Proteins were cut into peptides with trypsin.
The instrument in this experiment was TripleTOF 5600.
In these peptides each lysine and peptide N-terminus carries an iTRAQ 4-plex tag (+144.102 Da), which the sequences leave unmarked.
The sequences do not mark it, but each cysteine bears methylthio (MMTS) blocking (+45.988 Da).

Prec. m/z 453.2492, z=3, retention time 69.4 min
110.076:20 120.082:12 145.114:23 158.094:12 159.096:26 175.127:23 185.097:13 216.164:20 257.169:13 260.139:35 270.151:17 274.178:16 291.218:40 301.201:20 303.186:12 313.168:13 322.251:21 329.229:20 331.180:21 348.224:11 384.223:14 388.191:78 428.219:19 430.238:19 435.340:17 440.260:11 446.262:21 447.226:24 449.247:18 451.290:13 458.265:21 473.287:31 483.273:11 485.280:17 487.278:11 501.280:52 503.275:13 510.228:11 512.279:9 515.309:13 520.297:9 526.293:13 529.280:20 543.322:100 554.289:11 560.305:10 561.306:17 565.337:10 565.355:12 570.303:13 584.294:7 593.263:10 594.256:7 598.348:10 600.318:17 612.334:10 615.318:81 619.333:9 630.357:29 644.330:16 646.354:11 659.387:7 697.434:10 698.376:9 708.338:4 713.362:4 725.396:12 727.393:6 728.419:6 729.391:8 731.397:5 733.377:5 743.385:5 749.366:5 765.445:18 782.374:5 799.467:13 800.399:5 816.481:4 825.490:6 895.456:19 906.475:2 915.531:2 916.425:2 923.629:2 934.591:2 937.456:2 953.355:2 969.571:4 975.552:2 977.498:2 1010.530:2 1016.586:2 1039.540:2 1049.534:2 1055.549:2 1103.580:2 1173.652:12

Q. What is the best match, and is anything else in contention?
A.
1. DAGLNISPATVR [0.99]

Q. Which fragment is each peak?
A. 158.094 (y1-NH3), 260.139 (b1), 313.168 (b2-H2O), 388.191 (b3), 473.287 (a4), 483.273 (b4-H2O), 501.280 (b4), 526.293 (y5-NH3), 543.322 (y5), 615.318 (b5), 630.357 (y6), 728.419 (b6), 895.456 (b8-NH3)

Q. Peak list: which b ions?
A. b1, b3, b4, b5 and b6.

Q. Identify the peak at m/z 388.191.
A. The ion observed at m/z 388.191 is b3. It represents the first 3 residues (DAG), charge 1+.

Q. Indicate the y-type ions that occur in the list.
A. y5 and y6.